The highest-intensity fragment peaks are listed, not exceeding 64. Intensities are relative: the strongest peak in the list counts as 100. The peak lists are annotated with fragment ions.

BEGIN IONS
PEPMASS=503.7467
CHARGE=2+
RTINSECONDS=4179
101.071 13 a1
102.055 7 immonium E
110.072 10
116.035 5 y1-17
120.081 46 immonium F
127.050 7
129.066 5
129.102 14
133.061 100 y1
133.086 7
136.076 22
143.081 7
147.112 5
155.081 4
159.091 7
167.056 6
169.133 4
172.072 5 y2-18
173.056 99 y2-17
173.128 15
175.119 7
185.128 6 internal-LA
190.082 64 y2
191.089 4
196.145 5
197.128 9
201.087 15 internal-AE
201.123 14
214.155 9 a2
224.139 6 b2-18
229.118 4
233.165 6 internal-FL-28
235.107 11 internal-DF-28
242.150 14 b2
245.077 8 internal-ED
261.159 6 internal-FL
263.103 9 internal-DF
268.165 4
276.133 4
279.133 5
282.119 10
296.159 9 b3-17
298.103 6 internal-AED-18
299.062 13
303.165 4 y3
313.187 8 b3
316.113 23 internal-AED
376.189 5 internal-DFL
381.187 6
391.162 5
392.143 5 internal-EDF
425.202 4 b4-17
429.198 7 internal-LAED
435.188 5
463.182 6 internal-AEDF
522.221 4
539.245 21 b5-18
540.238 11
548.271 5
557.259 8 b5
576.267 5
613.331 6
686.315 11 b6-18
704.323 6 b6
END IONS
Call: QLAEDFLGN
Confidence in the match: 99%
Modified residues: none | Chemical formula: C44H67N11O16 | Calculated monoisotopic mass: 1005.4767 Da | Matched intensity: 69% | Bond coverage: 6 of 8 | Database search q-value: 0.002 | Precursor neutral mass: 1005.479 Da | Peptide ends: one end was not made by the enzyme | Order not shown by the fragments: Q1-L2, E4-D5

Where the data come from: Derived from Drosophila melanogaster. The peptides result from digestion with trypsin. The spectra come from Q Exactive, and fragmentation was by HCD.